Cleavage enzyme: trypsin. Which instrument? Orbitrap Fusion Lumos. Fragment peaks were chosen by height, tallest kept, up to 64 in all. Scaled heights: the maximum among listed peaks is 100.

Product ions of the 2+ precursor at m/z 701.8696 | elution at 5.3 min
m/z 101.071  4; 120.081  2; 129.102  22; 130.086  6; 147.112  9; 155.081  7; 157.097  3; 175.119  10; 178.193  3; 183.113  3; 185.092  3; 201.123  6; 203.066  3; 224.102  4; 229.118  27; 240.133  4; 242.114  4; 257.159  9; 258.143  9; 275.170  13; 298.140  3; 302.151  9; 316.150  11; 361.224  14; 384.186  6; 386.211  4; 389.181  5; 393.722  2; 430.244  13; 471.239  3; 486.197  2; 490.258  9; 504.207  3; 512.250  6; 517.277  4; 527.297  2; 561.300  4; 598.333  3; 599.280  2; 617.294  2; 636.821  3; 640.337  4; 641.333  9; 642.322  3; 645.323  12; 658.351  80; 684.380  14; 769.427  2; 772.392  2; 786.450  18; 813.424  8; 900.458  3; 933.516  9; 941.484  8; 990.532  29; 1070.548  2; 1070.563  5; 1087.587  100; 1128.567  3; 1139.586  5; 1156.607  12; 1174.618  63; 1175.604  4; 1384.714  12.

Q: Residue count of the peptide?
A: 13 amino acid residues.

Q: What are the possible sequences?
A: IDSPGFKPASQQK
Est. probability: 99%

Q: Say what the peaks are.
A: 101.071 = Imm-Q | 120.081 = Imm-F | 129.102 = y1-H2O | 130.086 = y1-NH3 | 147.112 = y1 | 155.081 = int(PG) | 157.097 = int(SP-CO) | 185.092 = int(SP) | 201.123 = a2 | 203.066 = int(DS) | 224.102 = int(SPG-H2O) | 229.118 = b2 | 242.114 = int(SPG) | 257.159 = y2-H2O | 258.143 = y2-NH3 | 275.170 = y2 | 298.140 = b3-H2O | 302.151 = int(PGF) | 316.150 = b3 | 384.186 = int(PASQ) | 389.181 = int(SPGF) | 393.722 = y7++ | 430.244 = int(PGFK) | 490.258 = y4 | 527.297 = int(PGFKP) | 561.300 = y5 | 598.333 = int(PGFKPA) | 599.280 = b6-H2O | 617.294 = b6 | 636.821 = y12-NH3++ | 640.337 = y6-H2O | 641.333 = y6-NH3 | 645.323 = y12++ | 658.351 = y6 | 769.427 = y7-NH3 | 786.450 = y7 | 933.516 = y8 | 990.532 = y9 | 1070.563 = y10-NH3 | 1087.587 = y10 | 1128.567 = b11 | 1156.607 = y11-H2O | 1174.618 = y11